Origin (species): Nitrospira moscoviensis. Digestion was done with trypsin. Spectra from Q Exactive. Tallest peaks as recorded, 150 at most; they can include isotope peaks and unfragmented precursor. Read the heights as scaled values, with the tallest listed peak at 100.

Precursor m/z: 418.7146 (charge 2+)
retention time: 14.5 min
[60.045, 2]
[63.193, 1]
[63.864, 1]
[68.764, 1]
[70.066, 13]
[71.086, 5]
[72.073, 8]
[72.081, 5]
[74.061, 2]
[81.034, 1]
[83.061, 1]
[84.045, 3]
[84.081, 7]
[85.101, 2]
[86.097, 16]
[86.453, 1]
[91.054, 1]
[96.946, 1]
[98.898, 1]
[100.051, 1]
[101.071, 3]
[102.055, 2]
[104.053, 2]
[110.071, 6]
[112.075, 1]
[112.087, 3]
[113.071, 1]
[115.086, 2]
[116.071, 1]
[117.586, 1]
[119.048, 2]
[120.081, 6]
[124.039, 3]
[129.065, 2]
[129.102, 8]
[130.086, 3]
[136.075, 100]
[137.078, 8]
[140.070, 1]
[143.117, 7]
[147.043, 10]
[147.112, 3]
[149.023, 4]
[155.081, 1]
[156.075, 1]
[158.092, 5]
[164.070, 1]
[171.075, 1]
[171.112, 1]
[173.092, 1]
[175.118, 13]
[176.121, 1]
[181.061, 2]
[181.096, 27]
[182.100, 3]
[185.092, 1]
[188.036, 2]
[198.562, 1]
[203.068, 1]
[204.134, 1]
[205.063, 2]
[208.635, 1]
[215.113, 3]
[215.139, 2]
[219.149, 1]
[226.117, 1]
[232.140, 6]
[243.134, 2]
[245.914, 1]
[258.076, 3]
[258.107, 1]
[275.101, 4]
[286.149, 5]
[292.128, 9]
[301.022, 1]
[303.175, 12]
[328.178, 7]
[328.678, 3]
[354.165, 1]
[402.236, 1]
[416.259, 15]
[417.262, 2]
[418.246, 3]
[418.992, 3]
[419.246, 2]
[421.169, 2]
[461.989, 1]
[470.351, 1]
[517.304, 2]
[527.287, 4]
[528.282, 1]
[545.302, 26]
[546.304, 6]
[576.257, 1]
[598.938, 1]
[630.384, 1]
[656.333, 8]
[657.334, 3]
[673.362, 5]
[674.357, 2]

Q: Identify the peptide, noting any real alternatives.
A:
1. YQEIAGR, very strong, 99%

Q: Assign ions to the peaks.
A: 84.045: immonium E-H2O, 86.097: immonium L/I, 101.071: immonium Q, 102.055: immonium E, 112.087: immonium R-NH3, 129.065: int(AG), 136.075: immonium Y, 137.078: immonium Y isotope, 158.092: y(1)-NH3, 175.118: y(1), 176.121: y(1) isotope, 208.635: y(4) 2+, 215.113: y(2)-NH3, 215.139: int(EI-CO), 232.140: y(2), 243.134: int(EI), 258.107: int(QE), 275.101: b(2)-NH3, 286.149: y(3)-NH3, 292.128: b(2), 303.175: y(3), 328.178: y(6)-H2O 2+, 328.678: y(6)-H2O 2+ isotope, 416.259: y(4), 417.262: y(4) isotope, 421.169: b(3), 527.287: y(5)-H2O, 528.282: y(5)-NH3, 545.302: y(5), 546.304: y(5) isotope, 656.333: y(6)-NH3, 657.334: y(6)-NH3 isotope, 673.362: y(6)

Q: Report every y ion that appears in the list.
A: y1, y2, y3, y4, y5 and y6.

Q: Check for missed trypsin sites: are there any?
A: Zero missed sites.

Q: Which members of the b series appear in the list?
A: b2 and b3.